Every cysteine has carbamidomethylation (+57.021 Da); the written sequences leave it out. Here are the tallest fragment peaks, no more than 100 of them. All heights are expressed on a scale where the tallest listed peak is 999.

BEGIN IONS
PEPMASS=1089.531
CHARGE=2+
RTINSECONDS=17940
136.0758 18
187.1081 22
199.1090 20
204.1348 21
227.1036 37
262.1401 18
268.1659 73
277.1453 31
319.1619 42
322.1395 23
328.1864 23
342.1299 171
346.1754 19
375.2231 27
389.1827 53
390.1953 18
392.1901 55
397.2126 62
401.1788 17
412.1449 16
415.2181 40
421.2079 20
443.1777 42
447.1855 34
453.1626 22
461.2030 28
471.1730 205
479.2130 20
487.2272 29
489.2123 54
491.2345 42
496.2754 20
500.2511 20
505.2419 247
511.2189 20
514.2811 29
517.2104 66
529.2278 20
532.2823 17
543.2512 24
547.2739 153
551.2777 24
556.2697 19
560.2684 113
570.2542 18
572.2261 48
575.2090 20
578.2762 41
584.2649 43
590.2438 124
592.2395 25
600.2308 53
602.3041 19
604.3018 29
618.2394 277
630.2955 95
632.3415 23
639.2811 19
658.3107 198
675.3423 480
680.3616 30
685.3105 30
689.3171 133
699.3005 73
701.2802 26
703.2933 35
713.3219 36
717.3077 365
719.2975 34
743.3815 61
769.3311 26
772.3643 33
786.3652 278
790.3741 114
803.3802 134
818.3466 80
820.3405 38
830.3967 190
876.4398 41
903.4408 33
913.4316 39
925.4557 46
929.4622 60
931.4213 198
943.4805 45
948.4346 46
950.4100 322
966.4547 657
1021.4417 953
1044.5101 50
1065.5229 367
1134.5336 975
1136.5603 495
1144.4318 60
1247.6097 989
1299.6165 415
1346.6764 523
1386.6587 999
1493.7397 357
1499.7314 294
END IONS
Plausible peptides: {"ITPEDEFVIIACDGIWDGK": "99%"}
Modifications: only the fixed ones; Elemental formula: C98H148N22O32S; Intensity explained: 51%; Bond coverage: 12 of 18; Protein match: protein-serine/threonine phosphatase (BN1205_023300, B9Q4R2); Location: 431-449; Neutral mass: 2177.047 Da; Stretches of unproven order: I1-D5, G14-I15, G18-K19
Peak assignments:
y2-NH3+: 187.1081
int. TP: 199.1090
y2+: 204.1348
int. PE: 227.1036
y3+: 319.1619
int. PED: 342.1299
int. TPED: 443.1777
int. PEDE: 471.1730
y4-H2O+: 487.2272
y4+: 505.2419
y9++: 511.2189
b5+: 556.2697
int. PEDEF: 618.2394
y6-NH3+: 658.3107
y6+: 675.3423
b6+: 685.3105
int. PEDEFV: 717.3077
y7-H2O+: 772.3643
y7+: 790.3741
y14-NH3++: 803.3802
b8-H2O+: 913.4316
y8+: 950.4100
y9+: 1021.4417
b9+: 1044.5101
y10+: 1134.5336
y11+: 1247.6097
y12+: 1346.6764
y13+: 1493.7397
Likely also present: VSVLDYLSYAVYQQGDLDK, charge 2, m/z 1088.54; its peaks: y2+ 262.1401, y3+ 375.2231, y5+ 547.2739, y8+ 966.4547, y9+ 1065.5229, y10+ 1136.5603, y11+ 1299.6165, y12+ 1386.6587, y13+ 1499.7314

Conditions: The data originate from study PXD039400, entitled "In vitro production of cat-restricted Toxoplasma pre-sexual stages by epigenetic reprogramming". The study covers Homo sapiens and Toxoplasma gondii RH. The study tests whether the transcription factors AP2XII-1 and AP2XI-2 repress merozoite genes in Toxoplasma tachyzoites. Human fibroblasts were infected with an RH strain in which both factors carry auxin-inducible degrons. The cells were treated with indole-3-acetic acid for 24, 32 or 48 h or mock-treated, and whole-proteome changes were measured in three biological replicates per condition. The sample: strain: RH AP2XII-1 mAID / AP2XI-2 mAID; material: infected human foreskin fibroblast cells; genotype: AP2XII-1 and AP2XI-2 conditional double knockdown (auxin-inducible degron); treatment: indole-3-acetic acid (AP2 depletion); time: 48 h; medium: DMEM with 10% fetal bovine serum. Digestion: trypsin. These spectra were measured on Q Exactive HF.